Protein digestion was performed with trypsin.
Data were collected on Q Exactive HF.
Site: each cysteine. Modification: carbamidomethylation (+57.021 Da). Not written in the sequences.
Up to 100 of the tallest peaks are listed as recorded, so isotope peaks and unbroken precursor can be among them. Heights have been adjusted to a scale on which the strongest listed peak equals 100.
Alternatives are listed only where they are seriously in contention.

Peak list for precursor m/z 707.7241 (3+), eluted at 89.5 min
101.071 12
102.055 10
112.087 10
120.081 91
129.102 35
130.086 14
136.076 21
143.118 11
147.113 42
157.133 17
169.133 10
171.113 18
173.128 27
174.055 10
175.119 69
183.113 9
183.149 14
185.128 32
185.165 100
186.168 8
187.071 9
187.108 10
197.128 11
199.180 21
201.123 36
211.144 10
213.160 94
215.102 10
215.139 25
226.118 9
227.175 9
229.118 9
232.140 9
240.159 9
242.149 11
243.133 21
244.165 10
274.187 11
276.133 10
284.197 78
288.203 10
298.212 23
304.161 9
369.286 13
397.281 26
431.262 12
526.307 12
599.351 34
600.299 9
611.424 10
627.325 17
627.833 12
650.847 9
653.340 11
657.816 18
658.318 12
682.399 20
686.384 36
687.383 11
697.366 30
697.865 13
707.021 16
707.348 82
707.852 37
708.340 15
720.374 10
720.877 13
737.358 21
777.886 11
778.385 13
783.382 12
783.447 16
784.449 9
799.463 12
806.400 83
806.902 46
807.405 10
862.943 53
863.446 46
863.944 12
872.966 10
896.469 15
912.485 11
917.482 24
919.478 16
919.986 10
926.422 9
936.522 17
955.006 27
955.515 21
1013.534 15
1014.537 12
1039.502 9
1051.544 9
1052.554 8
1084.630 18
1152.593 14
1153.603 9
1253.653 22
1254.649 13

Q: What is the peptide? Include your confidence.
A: VLALLGDSVTTDHISPAGNIK, 99%

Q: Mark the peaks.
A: y1-H2O = 129.102; y1-NH3 = 130.086; y1 = 147.113; a2 = 185.165; a2 isotope = 186.168; b2 = 213.160; PAG internal = 226.118; b3 = 284.197; LAL internal = 298.212; a4 = 369.286; b4 = 397.281; y4 = 431.262; y6 = 599.351; y12^2+ = 627.325; y12^2+ isotope = 627.833; y7 = 686.384; y7 isotope = 687.383; y14^2+ = 720.374; y14^2+ isotope = 720.877; y15^2+ = 777.886; y15^2+ isotope = 778.385; y8 = 799.463; y16^2+ = 806.400; y16^2+ isotope = 806.902; y16^2+ 2nd isotope = 807.405; y17^2+ = 862.943; y17^2+ isotope = 863.446; y17^2+ 2nd isotope = 863.944; y18^2+ = 919.478; y18^2+ isotope = 919.986; y9 = 936.522; y19^2+ = 955.006; y19^2+ isotope = 955.515; y10 = 1051.544; y10 isotope = 1052.554; y11 = 1152.593; y11 isotope = 1153.603; y12 = 1253.653; y12 isotope = 1254.649

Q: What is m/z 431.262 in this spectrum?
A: m/z 431.262 is y4: the last 4 residues (GNIK), charge 1+.

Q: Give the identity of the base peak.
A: Ion: a2. m/z: 185.165. Corresponds to the first 2 residues (VL), charge 1+, minus CO.

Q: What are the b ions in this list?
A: b2, b3 and b4.

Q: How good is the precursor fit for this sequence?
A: The calculated value is m/z 707.7232, and the resulting error is +1.3 ppm.